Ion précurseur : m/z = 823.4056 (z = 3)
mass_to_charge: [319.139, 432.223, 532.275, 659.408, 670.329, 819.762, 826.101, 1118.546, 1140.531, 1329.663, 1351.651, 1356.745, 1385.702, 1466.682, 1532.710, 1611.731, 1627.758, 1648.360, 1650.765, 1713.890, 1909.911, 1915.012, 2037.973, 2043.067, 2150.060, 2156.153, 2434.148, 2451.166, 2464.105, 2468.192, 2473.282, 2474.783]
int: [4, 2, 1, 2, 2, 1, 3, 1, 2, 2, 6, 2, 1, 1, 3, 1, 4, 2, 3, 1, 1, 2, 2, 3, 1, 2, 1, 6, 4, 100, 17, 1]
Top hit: NGFIQSLKDDPSQSANVLGEAQK, carrying a sodium ion in place of a proton (+21.982 Da) at an undetermined site
Confidence in the match: 0.40
Other possibilities: something else (0.60)
Observed mass: 2467.195 Da
Interpreted peaks: 319.139 (b_3); 432.223 (b_4); 1118.546 (b_10); 2150.060 (y_20); 2468.192 (precursor)

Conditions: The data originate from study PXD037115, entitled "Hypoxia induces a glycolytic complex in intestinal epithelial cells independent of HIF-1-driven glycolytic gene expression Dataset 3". This sample is of Homo sapiens origin. Sample conditions: strain: Caco-2; material: cells. Proteolytic enzyme: trypsin. Analysis was carried out on Q Exactive. Fragment m/z values are singly charged equivalents where a charge could be assigned, and as recorded otherwise.